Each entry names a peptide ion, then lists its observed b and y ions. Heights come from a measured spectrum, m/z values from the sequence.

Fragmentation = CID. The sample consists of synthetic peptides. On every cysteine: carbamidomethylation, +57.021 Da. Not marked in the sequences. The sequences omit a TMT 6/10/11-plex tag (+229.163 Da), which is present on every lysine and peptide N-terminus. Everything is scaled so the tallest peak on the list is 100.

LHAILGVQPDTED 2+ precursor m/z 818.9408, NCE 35
[
343.254 [2] (b1)
364.135 [2] (y3)
417.774 [5] (b6(2+))
467.308 [3] (b7(2+))
479.162 [1] (y4)
480.313 [4] (b2)
531.337 [10] (b8(2+))
551.350 [6] (b3)
576.215 [70] (y5)
647.817 [2] (y12(2+))
664.434 [20] (b4)
687.901 [15] (b11(2+))
704.273 [24] (y6)
752.422 [20] (b12(2+))
777.518 [23] (b5)
803.342 [5] (y7)
834.540 [10] (b6)
860.363 [7] (y8)
933.608 [43] (b7)
973.447 [11] (y9)
1061.667 [100] (b8)
1086.531 [2] (y10)
1157.568 [2] (y11)
1273.747 [2] (b10)
1294.627 [1] (y12)
]

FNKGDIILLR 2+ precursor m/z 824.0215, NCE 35
[
288.203 [1] (y2)
377.239 [4] (b1)
401.287 [3] (y3)
491.282 [4] (b2)
510.798 [37] (b5(2+))
514.371 [2] (y4)
567.340 [20] (b6(2+))
578.884 [5] (y8(2+))
623.882 [38] (b7(2+))
627.455 [100] (y5)
635.906 [5] (y9(2+))
680.424 [45] (b8(2+))
736.966 [27] (b9(2+))
742.482 [3] (y6)
799.504 [7] (y7)
848.539 [5] (b3)
905.561 [2] (b4)
1020.588 [99] (b5)
1133.672 [7] (b6)
1156.761 [4] (y8)
1246.756 [7] (b7)
1270.804 [7] (y9)
1359.840 [7] (b8)
1472.924 [16] (b9)
]

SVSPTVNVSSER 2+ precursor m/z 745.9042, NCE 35
[
304.162 [2] (y2)
317.202 [42] (b1)
391.194 [7] (y3)
416.271 [43] (b2)
478.226 [8] (y4)
503.303 [60] (b3)
538.273 [2] (y10(2+))
577.294 [7] (y5)
600.355 [1] (b4)
691.337 [16] (y6)
701.403 [24] (b5)
790.405 [9] (y7)
800.472 [30] (b6)
891.453 [7] (y8)
914.514 [36] (b7)
988.506 [100] (y9)
1013.583 [31] (b8)
1075.538 [86] (y10)
1100.615 [12] (b9)
1174.606 [36] (y11)
1187.647 [4] (b10)
1316.690 [29] (b11)
]

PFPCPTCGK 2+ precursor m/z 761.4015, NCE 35
[
327.223 [2] (b1)
376.276 [38] (y1)
433.297 [9] (y2)
474.291 [53] (b2)
476.233 [6] (y6(2+))
524.759 [4] (y7(2+))
571.344 [7] (b3)
593.328 [14] (y3)
598.294 [2] (y8(2+))
694.376 [7] (y4)
731.375 [50] (b4)
791.428 [42] (y5)
828.428 [1] (b5)
929.475 [4] (b6)
951.459 [6] (y6)
1048.512 [100] (y7)
1089.506 [3] (b7)
1146.527 [8] (b8)
1195.580 [10] (y8)
]